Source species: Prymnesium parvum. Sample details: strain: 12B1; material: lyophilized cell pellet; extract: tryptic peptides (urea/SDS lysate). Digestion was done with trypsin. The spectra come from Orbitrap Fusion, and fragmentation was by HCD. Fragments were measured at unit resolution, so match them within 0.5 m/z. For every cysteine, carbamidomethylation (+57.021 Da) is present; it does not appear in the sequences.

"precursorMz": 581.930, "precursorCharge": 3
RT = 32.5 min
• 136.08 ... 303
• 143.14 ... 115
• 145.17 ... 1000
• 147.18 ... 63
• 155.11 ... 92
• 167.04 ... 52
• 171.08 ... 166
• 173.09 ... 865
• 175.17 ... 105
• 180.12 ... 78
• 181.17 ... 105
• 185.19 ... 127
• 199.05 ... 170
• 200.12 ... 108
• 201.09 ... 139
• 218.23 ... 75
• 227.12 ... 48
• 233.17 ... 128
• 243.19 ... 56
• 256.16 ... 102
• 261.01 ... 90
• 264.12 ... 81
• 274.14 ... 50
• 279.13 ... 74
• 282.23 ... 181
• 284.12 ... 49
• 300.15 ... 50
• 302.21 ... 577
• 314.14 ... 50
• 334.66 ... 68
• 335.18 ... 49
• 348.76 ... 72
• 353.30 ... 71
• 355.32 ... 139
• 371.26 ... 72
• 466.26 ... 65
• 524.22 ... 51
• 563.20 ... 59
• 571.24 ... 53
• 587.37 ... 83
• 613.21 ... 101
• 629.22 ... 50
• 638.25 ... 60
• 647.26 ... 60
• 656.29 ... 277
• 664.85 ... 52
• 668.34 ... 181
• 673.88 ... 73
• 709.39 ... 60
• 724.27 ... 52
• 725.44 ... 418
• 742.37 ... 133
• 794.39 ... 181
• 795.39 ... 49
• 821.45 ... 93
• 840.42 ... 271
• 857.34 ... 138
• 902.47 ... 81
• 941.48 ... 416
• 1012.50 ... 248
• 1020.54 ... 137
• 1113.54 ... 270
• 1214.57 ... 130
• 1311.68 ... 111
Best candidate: TAEMPTTATDGPSEHAK
Confidence in the match: 99%
Modifications: none
Calculated mass: 1742.7781 Da
Intensity explained: 60%
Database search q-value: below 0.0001
Measured neutral mass: 1742.768 Da
Order taken from the database: T1-A2, S13-E14
Peak assignments: a2 145.17; y1 147.18; b2-H2O 155.11; b2 173.09; y2-NH3 201.09; y2 218.23; a3 274.14; b3-H2O 284.12; b3 302.21; y6(2+) 334.66; y3 355.32; y4-H2O 466.26; y5 571.24; b12(2+) 587.37; b6-H2O 613.21; y13(2+) 656.29; y6 668.34; y7 725.44; y8 840.42; y9 941.48; y10 1012.50; y11 1113.54; y12 1214.57; y13 1311.68